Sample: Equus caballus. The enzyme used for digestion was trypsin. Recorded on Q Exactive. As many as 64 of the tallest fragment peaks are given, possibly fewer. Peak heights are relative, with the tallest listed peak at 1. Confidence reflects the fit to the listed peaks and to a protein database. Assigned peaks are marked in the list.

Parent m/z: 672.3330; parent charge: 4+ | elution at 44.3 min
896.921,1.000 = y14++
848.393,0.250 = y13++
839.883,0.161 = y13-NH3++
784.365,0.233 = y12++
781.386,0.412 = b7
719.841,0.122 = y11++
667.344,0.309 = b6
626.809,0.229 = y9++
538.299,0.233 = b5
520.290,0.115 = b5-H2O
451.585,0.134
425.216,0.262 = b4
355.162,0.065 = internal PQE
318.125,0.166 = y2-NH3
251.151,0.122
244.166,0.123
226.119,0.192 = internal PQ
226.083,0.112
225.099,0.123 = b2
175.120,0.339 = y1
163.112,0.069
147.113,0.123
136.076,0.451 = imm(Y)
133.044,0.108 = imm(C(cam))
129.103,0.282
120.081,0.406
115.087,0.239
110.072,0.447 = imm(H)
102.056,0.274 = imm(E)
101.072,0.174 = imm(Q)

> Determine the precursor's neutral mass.
It comes to 2685.303 Da, via (m/z − 1.00728) × 4.

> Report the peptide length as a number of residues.
22 residues long.

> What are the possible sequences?
HSTVLENLPQEADRDEYQLLC[+57.0215]R (99%)

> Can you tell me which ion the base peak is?
m/z 896.921 is y14++: the last 14 residues (PQEADRDEYQLLCR), charge 2+.

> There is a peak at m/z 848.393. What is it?
You are looking at y13++ at m/z 848.393, which corresponds to the last 13 residues (QEADRDEYQLLCR), charge 2+.